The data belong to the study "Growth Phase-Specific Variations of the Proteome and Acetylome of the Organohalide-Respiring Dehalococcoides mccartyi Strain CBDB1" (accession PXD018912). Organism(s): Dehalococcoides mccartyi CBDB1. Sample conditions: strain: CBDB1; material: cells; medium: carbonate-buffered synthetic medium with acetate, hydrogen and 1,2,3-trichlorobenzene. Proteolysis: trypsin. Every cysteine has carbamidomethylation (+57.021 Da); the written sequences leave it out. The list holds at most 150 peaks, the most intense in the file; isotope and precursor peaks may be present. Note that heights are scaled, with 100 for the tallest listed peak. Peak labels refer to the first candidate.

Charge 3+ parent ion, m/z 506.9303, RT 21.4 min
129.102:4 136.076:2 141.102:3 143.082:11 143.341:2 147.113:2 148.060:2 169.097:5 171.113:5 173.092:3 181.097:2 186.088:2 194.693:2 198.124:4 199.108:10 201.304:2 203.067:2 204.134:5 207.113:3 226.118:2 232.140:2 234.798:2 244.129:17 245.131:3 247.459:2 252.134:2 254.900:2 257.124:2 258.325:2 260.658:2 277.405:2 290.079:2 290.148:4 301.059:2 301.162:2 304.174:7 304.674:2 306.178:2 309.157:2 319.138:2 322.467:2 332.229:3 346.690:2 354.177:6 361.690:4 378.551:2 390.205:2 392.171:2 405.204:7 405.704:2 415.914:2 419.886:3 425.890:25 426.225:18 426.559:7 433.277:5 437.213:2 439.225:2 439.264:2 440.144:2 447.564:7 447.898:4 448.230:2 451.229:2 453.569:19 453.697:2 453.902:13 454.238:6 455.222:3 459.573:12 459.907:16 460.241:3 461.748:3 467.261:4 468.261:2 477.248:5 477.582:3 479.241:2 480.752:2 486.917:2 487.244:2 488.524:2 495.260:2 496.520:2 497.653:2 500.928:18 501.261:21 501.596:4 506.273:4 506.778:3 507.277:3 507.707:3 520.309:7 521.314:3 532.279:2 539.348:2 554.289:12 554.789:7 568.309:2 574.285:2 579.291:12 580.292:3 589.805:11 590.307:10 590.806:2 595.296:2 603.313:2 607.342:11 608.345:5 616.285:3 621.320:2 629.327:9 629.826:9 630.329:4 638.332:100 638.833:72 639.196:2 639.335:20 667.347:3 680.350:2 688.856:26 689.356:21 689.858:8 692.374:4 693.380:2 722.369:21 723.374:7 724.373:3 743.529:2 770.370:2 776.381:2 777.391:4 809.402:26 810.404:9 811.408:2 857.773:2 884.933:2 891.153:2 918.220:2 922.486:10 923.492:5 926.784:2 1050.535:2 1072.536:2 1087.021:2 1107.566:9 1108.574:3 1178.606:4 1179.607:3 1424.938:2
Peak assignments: {"129.102": "y1-H2O", "141.102": "int(PA-CO)", "143.082": "b2", "147.113": "y1", "169.097": "int(PA)", "171.113": "int(TP-CO)", "173.092": "int(AT)", "181.097": "int(TP-H2O)", "186.088": "int(GQ)", "199.108": "int(TP)", "203.067": "int(SD)", "204.134": "y2", "226.118": "b3-H2O", "244.129": "b3", "245.131": "b3 13C", "257.124": "int(AGQ)", "260.658": "y5²⁺", "304.174": "y6²⁺", "304.674": "y6²⁺ 13C", "332.229": "y3", "354.177": "int(PAGQ)", "361.690": "y7²⁺", "405.204": "y8²⁺", "405.704": "y8²⁺ 13C", "425.890": "y13³⁺", "426.225": "y13³⁺ 13C", "426.559": "y13³⁺ 13C2", "433.277": "y4", "451.229": "b6-H2O", "459.573": "y14³⁺", "459.907": "y14³⁺ 13C", "460.241": "y14³⁺ 13C2", "461.748": "y9²⁺", "467.261": "int(PAGQL)", "468.261": "int(PAGQL) 13C", "500.928": "prec-H2O³⁺", "501.261": "prec-H2O³⁺ 13C", "501.596": "prec-H2O³⁺ 13C2", "520.309": "y5", "521.314": "y5 13C", "554.289": "y11²⁺", "554.789": "y11²⁺ 13C", "579.291": "b7-H2O", "580.292": "b7-H2O 13C", "589.805": "y12²⁺", "590.307": "y12²⁺ 13C", "590.806": "y12²⁺ 13C2", "607.342": "y6", "608.345": "y6 13C", "629.327": "y13-H2O²⁺", "629.826": "y13-H2O²⁺ 13C", "630.329": "y13-H2O²⁺ 13C2", "638.332": "y13²⁺", "638.833": "y13²⁺ 13C", "639.335": "y13²⁺ 13C2", "688.856": "y14²⁺", "689.356": "y14²⁺ 13C", "689.858": "y14²⁺ 13C2", "692.374": "b8-H2O", "693.380": "b8-H2O 13C", "722.369": "y7", "723.374": "y7 13C", "724.373": "y7 13C2", "809.402": "y8", "810.404": "y8 13C", "811.408": "y8 13C2", "922.486": "y9", "923.492": "y9 13C", "1050.535": "y10", "1107.566": "y11", "1108.574": "y11 13C", "1178.606": "y12", "1179.607": "y12 13C"}
Best match: AATPAGQLSDSSTKGK
Estimated confidence: 99%
Runners-up: nothing close
Modifications: none
Share of listed intensity explained: 78%
Bonds covered: 14 of 15
Protein: Inner membrane protein, 60 kDa (cbdbA1015, A0A916KMP0)
Protein positions: 265-280
Species: Dehalococcoides mccartyi
Neutral mass: 1517.769 Da
Order not shown by the fragments: none